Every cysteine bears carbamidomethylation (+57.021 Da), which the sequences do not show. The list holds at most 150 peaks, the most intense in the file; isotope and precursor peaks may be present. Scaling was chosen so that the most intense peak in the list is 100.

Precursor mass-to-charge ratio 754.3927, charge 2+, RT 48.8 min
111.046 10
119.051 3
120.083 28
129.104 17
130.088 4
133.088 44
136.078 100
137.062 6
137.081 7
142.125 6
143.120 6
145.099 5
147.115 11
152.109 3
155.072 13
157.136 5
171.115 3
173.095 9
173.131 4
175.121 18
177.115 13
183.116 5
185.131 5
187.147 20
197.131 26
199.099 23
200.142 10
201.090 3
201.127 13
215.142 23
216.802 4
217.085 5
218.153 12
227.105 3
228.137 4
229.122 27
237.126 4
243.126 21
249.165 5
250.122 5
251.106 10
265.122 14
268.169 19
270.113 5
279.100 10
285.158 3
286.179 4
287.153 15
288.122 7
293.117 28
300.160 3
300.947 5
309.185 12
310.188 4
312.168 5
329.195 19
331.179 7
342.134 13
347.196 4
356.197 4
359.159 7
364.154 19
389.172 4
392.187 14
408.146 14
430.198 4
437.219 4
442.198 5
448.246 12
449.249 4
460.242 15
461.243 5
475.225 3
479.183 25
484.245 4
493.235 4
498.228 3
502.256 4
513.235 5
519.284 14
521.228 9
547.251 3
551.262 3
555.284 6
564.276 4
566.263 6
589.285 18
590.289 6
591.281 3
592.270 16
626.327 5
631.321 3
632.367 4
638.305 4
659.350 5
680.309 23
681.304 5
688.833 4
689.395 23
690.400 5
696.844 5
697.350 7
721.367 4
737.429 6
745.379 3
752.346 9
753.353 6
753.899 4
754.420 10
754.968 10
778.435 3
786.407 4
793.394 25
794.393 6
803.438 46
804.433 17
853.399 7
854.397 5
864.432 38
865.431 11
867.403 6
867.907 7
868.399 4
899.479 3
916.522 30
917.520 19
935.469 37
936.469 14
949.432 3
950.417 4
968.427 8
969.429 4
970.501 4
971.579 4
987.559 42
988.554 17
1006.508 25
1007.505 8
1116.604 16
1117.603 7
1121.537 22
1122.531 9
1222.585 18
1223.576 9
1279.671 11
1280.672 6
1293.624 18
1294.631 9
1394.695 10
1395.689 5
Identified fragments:
mz,ion
147.115,y1
218.153,y2
347.196,y3
448.246,y4
519.284,y5
632.367,y6
689.395,y7
803.438,y8
916.522,y9
987.559,y10
1116.604,y11
1279.671,y12
1394.695,y13
229.122,b2
392.187,b3
521.228,b4
592.270,b5
129.104,y1-H2O
130.088,y1-NH3
200.142,y2-H2O
502.256,y5-NH3
786.407,y8-NH3
201.127,a2
493.235,a4
564.276,a5
285.158,internal-ING
356.197,internal-AING
364.154,internal-YEA
408.146,internal-DYE
479.183,internal-DYEA
136.078,imm Y
137.081,imm Y isotope
449.249,y4 isotope
690.400,y7 isotope
917.520,y9 isotope
988.554,y10 isotope
1117.603,y11 isotope
1280.672,y12 isotope
1395.689,y13 isotope
Proposed sequence: IDYEAINGLATEAK (prob. 0.99)
Modified residues: none
Monoisotopic mass: 1506.7566 Da
Bonds covered: 13 of 13
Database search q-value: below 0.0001
From protein: tRNA uridine 5-carboxymethylaminomethyl modification enzyme MnmG (mnmG, A0AAW8RDJ3)
Species: Carnobacterium divergens
Neutral mass: 1506.771 Da
Residues whose order the peaks leave open: none
Further peaks fit a co-eluting peptide: LTATDAAAINEFDR [z=2] - y1 175.121, b2 215.142, b3 286.179, y3 437.219, y4 566.263, y5 680.309, y6 793.394, y7 864.432, y8 935.469, y9 1006.508, y10 1121.537, y11 1222.585, y12 1293.624

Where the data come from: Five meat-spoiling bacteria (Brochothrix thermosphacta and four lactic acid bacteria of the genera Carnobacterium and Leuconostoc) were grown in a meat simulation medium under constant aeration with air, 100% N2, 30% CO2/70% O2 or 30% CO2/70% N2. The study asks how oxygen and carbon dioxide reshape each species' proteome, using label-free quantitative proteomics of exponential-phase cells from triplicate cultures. The sample: material: bacterial cells; medium: meat simulation medium; time: exponential growth phase. Proteins were cut into peptides with trypsin. The mass spectrometer used was Q Exactive HF-X, with HCD as the fragmentation method.